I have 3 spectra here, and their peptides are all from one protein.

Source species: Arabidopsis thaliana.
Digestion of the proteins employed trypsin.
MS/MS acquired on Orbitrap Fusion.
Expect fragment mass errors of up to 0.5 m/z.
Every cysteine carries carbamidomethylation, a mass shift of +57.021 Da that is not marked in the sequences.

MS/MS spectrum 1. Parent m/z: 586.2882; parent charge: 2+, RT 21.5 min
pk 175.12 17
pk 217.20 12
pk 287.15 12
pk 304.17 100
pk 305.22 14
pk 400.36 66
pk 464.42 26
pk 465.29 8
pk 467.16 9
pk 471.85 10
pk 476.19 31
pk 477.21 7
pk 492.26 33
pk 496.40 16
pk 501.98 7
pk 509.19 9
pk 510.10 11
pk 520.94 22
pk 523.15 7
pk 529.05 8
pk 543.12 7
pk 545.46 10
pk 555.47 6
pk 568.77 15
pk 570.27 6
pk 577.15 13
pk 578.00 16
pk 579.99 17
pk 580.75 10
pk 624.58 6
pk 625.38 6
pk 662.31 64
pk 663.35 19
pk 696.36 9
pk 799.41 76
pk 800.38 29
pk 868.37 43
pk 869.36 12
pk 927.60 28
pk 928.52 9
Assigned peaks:
y2	304.17
y6	799.41
y6++	400.36
y5	662.31
b7	868.37
b4-H2O	492.26
y4	476.19
y6 M+1	800.38
y7	927.60
y7++	464.42
y8++	520.94
y5 M+1	663.35
y1	175.12
precursor-H2O++	577.15
a2	217.20
b7 M+1	869.36
y2-NH3	287.15
b5	696.36
y7 M+1	928.52
y4 M+1	477.21
Putative peptide: MLKHWGDER (prob. 99%)

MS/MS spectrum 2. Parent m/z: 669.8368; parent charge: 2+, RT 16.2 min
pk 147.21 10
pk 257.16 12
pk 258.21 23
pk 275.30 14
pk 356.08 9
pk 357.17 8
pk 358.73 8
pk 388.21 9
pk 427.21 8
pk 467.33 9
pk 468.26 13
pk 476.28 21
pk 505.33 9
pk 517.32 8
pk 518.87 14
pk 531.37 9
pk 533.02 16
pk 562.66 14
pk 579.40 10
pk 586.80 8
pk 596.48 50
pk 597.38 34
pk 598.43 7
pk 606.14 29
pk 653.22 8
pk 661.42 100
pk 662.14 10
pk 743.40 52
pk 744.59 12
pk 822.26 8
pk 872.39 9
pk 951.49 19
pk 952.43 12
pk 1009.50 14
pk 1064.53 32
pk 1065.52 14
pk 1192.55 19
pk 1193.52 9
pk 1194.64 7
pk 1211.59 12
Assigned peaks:
y6	743.40
b9	1064.53
y10++	606.14
y2-NH3	258.21
b8++	476.28
b8	951.49
b10	1192.55
b9++	533.02
b9 M+1	1065.52
y8	1009.50
y2	275.30
y6 M+1	744.59
b8 M+1	952.43
y2-H2O	257.16
y1	147.21
y7	872.39
b4	467.33
y8++	505.33
y3	388.21
y4	517.32
b7	822.26
Putative peptide: KSNHEPEEIQK (prob. 99%)

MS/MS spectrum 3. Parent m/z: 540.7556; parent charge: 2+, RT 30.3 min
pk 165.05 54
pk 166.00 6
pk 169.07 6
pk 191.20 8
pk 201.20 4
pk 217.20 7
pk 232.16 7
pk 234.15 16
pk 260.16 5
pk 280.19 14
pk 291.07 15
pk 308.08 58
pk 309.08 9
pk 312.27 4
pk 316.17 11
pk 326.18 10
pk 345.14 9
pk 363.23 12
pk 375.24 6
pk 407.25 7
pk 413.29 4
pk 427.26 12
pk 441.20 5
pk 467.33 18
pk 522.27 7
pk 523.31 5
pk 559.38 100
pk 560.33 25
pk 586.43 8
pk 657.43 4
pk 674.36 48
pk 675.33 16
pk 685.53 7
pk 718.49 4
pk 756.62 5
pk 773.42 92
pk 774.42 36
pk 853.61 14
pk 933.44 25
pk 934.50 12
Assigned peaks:
y5	559.38
y7	773.42
b2	308.08
y6	674.36
y7 M+1	774.42
y8	933.44
y5 M+1	560.33
y8++	467.33
y2	234.15
y6 M+1	675.33
b2-NH3	291.07
a2 or y5++	280.19
y3	363.23
y3-H2O	345.14
b3	407.25
b4	522.27
y2-NH3	217.20
b6	718.49
y6-NH3	657.43
Putative peptide: FCVDPVESK (prob. 99%)

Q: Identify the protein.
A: MACPF domain-containing protein NSL1 (NSL1, Q9SGN6).

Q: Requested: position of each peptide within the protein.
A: KSNHEPEEIQK (199-209), MLKHWGDER (210-218), FCVDPVESK (219-227).

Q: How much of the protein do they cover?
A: 29 of 612 residues (5%).